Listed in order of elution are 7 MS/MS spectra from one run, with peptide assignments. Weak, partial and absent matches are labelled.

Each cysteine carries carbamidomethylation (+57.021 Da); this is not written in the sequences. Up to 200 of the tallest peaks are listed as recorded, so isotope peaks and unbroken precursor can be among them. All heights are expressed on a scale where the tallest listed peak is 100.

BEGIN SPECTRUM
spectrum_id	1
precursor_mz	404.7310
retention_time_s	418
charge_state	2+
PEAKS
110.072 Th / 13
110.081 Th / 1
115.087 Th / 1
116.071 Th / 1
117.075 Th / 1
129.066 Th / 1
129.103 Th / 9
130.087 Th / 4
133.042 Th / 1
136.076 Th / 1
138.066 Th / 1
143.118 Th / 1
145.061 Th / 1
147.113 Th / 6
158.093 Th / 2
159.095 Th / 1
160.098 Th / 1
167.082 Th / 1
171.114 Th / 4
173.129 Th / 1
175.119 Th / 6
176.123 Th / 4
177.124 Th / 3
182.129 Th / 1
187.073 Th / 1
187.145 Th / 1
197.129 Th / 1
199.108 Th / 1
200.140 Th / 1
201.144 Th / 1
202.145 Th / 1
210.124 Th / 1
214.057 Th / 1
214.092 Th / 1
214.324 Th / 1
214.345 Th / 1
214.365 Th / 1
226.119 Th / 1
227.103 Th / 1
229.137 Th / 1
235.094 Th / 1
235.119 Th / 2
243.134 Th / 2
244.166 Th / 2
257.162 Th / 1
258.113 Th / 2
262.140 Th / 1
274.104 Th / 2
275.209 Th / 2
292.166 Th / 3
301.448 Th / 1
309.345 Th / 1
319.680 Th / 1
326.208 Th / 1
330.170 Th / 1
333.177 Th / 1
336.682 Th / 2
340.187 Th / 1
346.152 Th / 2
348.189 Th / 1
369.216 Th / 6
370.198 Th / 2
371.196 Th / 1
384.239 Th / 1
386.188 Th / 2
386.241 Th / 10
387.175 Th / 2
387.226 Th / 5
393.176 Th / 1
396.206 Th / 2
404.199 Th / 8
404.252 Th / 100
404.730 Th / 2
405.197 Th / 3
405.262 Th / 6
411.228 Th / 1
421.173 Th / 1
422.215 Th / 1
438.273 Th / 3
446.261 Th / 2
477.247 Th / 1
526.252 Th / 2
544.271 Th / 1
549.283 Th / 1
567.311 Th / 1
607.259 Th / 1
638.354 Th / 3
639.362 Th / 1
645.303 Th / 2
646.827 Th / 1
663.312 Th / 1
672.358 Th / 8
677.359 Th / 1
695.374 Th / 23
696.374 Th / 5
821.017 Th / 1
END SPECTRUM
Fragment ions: y1+ +K 147.113; y2+ +K 275.209; y3+ +Y 438.273; y4+ +E 567.311; y5+ +A 638.354; y5++ 319.680; y6+ +G 695.374; y6++ 348.189; b2+ +IG 171.114; b4+ +AE 371.196; y1-H2O+ 129.103; y1-NH3+ 130.087; y6-H2O+ 677.359; a2+ 143.118; precursor++ 404.730; int(GAEY) 421.173; immonium Y 136.076; y5+ iso1 639.362; y6+ iso1 696.374
Call: IGAEYKK 95%
Modified residues: none
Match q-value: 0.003
Source protein: ferroxidase (hephl1a, X1WD76)
Observed mass: 807.447 Da

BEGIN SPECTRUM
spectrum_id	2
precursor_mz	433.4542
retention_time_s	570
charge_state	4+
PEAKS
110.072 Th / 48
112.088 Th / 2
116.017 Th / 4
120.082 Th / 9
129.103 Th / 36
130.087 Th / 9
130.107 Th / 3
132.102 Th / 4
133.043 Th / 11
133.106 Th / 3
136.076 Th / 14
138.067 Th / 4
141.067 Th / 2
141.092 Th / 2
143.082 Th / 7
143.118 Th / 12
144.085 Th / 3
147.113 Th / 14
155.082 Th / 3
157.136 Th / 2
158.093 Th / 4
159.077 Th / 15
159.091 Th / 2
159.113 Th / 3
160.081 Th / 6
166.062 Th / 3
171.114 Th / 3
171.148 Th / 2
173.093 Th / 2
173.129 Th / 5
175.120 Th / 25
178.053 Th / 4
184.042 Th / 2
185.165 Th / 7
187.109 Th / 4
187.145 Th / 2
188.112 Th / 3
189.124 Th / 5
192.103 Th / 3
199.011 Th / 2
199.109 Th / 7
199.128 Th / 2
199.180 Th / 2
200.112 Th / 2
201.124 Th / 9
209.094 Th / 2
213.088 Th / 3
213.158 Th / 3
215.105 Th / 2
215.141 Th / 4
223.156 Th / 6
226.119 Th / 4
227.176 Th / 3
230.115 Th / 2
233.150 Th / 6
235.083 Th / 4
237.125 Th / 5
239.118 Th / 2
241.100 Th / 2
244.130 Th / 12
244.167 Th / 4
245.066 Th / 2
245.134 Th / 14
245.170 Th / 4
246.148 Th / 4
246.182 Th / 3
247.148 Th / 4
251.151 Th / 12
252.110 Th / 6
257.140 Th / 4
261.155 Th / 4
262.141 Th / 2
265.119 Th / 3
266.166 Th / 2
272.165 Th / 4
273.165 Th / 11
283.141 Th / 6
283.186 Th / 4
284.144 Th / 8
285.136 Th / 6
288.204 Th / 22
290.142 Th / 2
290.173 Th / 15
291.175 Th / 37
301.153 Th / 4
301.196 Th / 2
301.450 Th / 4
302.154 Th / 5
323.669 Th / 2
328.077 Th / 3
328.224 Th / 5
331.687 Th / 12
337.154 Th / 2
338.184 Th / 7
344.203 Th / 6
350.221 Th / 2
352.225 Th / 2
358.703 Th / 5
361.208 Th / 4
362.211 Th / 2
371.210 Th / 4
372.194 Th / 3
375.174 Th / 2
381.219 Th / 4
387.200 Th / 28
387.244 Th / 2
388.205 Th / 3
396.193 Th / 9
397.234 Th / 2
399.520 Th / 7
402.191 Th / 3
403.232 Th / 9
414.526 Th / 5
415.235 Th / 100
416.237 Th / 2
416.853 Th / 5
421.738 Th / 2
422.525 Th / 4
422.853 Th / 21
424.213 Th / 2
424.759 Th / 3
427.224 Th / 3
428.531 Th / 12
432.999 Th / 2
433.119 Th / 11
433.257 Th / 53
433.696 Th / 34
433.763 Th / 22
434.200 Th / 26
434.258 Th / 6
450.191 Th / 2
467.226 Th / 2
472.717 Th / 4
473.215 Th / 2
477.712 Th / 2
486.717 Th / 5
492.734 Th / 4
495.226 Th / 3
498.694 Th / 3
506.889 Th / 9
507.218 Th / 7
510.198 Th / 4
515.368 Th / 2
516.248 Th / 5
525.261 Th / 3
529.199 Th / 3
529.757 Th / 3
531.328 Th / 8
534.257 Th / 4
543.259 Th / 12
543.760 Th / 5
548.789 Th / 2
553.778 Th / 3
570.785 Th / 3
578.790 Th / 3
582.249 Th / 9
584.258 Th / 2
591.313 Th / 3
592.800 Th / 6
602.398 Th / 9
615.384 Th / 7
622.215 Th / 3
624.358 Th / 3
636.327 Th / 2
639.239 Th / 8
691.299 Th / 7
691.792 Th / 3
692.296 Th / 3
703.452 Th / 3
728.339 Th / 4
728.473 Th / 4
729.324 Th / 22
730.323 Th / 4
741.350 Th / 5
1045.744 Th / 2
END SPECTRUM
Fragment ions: none made
Call: none found
Observed mass: 1729.788 Da

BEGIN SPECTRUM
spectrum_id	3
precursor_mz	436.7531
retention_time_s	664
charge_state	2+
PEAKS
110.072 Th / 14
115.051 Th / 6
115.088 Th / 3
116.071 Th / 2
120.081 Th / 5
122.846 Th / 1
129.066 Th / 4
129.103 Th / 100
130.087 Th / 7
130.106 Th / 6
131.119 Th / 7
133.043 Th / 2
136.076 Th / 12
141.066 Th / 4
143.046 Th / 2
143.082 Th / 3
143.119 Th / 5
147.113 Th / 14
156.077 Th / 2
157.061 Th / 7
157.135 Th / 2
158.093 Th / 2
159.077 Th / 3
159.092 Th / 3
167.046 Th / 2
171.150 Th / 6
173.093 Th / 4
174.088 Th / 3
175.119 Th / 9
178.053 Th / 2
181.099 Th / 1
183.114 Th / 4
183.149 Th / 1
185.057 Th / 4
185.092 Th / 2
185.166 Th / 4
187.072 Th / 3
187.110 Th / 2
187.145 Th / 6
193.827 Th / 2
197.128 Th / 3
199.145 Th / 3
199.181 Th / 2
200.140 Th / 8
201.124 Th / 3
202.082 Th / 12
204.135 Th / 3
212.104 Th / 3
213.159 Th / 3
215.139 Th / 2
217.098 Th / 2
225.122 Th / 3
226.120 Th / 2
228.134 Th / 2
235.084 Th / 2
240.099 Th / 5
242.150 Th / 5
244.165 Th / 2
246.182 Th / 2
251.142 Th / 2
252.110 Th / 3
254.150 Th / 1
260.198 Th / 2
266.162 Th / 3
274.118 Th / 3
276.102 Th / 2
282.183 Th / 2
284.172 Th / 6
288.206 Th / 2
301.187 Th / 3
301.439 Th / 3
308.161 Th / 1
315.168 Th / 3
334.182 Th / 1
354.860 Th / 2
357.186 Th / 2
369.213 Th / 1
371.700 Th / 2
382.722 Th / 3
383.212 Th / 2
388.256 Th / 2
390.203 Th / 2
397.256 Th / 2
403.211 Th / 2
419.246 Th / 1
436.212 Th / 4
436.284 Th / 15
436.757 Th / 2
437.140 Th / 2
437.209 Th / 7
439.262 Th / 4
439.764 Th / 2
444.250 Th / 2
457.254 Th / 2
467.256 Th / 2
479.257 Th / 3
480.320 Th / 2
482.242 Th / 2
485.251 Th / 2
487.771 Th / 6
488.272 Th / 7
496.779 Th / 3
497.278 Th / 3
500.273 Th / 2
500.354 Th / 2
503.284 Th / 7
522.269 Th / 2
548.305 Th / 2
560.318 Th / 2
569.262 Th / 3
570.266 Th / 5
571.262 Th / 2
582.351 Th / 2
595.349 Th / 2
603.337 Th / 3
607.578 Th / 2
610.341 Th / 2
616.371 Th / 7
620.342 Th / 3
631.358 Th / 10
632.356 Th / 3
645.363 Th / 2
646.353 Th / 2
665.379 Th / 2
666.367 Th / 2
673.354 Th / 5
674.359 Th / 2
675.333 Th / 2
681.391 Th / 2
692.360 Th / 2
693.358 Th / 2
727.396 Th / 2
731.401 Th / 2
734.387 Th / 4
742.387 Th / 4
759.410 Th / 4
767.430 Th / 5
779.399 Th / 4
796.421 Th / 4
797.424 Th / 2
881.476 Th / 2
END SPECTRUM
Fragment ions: y1+ +K 147.113; y2+ +H 284.172; y3+ +L 397.256; y4+ +Y 560.318; y5+ +A 631.358; y6+ +Q 759.410; b2+ +LQ 242.150; y1-H2O+ 129.103; y1-NH3+ 130.087; y2-H2O+ 266.162; y6-NH3+ 742.387; y6-NH3++ 371.700; b2-NH3+ 225.122; immonium H 110.072; immonium Y 136.076; y1-H2O+ iso1 130.106; y5+ iso1 632.356
Call: LQAYLHK 65%; alternatively anything else 35%
Observed mass: 871.492 Da

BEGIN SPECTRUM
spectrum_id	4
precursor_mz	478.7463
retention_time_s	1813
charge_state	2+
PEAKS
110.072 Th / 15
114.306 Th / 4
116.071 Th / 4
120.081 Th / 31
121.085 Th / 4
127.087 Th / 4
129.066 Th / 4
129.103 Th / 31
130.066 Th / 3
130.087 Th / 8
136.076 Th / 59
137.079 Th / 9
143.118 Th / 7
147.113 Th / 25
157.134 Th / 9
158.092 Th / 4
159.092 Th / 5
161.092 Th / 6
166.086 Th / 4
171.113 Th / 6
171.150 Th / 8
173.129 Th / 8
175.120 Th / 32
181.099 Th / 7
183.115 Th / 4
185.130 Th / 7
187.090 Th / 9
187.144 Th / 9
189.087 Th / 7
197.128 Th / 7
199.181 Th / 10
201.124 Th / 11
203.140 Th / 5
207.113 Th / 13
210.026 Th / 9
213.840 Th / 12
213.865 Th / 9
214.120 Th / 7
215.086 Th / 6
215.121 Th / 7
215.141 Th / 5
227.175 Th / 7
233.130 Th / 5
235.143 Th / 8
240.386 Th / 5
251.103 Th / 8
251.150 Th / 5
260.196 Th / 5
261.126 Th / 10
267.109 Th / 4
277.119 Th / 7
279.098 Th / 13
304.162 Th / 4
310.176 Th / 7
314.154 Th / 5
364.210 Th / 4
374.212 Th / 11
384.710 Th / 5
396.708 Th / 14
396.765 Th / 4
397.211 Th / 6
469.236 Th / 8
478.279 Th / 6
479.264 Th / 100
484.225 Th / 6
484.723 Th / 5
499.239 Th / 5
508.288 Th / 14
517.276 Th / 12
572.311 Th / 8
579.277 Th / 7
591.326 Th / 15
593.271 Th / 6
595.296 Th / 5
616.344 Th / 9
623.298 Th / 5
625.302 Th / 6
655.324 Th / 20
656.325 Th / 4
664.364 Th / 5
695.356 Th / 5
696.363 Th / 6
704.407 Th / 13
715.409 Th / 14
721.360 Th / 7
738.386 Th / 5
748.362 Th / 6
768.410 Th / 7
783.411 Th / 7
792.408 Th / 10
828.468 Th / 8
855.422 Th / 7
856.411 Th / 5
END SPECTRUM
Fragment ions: none made
Call: unidentified
Observed mass: 955.478 Da

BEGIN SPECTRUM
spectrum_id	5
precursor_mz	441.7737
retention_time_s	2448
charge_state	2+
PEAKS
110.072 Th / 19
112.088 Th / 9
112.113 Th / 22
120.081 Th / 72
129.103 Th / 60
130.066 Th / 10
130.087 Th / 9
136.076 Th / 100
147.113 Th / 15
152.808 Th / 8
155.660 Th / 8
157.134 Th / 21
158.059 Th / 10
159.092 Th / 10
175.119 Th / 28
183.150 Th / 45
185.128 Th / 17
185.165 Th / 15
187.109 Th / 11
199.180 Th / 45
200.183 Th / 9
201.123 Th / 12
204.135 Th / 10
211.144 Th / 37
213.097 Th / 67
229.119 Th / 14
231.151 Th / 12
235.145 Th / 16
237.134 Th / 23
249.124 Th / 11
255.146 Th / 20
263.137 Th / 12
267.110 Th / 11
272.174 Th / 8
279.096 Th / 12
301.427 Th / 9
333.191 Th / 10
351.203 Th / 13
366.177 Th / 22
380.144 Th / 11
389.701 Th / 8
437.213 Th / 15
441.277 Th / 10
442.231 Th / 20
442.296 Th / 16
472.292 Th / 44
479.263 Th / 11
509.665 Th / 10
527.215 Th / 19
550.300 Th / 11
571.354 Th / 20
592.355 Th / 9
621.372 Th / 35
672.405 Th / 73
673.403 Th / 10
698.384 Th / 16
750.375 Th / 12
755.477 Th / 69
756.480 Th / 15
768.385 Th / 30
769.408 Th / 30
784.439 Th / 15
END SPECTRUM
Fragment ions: none made
Call: not identified
Observed mass: 881.533 Da

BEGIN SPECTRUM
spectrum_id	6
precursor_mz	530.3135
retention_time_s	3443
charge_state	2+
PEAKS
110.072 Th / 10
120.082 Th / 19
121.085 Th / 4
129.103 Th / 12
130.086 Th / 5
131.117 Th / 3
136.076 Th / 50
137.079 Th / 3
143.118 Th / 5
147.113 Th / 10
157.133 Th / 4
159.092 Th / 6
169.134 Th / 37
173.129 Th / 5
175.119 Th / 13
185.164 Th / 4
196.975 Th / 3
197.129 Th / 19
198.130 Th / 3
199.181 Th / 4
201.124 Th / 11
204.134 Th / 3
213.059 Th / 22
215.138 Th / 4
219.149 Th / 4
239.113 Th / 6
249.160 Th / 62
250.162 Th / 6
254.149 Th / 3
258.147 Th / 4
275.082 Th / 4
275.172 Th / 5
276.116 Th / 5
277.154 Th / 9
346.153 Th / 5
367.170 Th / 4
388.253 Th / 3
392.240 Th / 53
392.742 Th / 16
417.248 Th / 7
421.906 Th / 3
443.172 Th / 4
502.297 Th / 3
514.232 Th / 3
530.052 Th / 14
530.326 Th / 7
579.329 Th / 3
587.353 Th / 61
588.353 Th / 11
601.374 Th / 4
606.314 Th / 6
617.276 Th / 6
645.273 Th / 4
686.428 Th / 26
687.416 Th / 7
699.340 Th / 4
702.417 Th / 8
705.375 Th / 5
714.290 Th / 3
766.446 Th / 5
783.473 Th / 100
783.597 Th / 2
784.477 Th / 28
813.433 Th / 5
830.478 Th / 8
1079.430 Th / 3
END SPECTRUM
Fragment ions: y1+ +R 175.119; y3+ +LE 417.248; y5+ +GL 587.353; y6+ +V 686.428; y7+ +P 783.473; y7++ 392.240; b2+ +YI 277.154; y7-NH3+ 766.446; a2+ 249.160; int(PV-CO) 169.134; int(PV) 197.129; int(PVG) 254.149; immonium Y 136.076; immonium Y iso1 137.079; int(PV) iso1 198.130; a2+ iso1 250.162; y7++ iso1 392.742; y5+ iso1 588.353; y7+ iso1 784.477
Call: YIPVGLLER 85%; alternatively anything else 15%
Modified residues: none
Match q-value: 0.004
Source protein: tRNA-dihydrouridine(47) synthase [NAD(P)(+)] (dus3l, A0A8M1PD87)
Observed mass: 1058.612 Da

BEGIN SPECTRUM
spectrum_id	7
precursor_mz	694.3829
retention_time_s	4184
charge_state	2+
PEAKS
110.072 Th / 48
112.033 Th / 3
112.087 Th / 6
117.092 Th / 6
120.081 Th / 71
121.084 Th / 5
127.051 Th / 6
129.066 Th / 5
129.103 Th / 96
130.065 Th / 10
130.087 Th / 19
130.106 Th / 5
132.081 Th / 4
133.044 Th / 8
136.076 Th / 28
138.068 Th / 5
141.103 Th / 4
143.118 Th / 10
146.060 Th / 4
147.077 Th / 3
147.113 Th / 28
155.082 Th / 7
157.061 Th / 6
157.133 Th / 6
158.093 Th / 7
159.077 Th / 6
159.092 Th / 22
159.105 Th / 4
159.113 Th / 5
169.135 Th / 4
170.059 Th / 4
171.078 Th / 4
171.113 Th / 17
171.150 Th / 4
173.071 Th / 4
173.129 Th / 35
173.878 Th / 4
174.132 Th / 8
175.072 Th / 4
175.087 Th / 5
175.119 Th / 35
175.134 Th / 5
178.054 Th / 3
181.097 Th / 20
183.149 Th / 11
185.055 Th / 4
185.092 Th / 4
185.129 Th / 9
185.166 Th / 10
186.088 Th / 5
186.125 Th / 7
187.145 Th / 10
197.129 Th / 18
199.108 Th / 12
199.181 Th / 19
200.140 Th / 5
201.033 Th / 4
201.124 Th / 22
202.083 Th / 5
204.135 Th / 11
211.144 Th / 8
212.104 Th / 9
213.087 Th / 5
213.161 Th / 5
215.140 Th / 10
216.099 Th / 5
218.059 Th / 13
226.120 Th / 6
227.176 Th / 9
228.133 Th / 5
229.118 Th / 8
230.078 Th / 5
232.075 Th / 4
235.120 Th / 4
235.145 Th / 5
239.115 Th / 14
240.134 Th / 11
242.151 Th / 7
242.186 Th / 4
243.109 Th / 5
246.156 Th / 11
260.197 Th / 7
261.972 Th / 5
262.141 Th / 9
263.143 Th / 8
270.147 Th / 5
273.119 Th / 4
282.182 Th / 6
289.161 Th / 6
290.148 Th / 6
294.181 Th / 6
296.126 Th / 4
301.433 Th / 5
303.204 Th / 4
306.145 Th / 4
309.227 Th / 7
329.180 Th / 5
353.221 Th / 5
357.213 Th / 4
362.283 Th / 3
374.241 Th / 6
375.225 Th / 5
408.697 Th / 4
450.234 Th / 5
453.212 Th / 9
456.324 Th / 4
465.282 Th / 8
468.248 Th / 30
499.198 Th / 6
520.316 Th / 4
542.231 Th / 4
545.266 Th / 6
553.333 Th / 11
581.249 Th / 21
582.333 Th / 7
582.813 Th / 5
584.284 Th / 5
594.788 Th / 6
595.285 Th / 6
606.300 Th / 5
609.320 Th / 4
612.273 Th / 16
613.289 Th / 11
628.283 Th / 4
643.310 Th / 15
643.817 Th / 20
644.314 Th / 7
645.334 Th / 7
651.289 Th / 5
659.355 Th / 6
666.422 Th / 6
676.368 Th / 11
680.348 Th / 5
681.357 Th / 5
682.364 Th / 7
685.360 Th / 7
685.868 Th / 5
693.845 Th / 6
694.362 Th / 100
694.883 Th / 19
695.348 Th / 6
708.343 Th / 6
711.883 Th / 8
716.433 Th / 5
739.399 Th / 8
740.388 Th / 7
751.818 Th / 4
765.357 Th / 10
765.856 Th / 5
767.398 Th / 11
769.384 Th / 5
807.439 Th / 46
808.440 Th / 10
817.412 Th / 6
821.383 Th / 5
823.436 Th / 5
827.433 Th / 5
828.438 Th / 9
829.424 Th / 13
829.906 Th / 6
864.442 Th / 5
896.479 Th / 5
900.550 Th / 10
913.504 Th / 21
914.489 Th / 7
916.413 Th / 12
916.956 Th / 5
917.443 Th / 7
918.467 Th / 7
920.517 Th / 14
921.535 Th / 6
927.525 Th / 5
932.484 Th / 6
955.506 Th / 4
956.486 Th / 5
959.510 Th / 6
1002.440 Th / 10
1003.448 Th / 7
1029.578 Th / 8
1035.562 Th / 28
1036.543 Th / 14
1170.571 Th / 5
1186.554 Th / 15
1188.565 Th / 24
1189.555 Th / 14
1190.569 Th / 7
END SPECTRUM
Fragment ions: none made
Call: no confident match
Observed mass: 1386.751 Da

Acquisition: Source organism: Danio rerio. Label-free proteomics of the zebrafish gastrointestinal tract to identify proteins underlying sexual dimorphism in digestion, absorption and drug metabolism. Sample conditions: material: gastrointestinal tract. Cleaved with trypsin. Fragmentation by HCD; spectra measured on Q Exactive HF.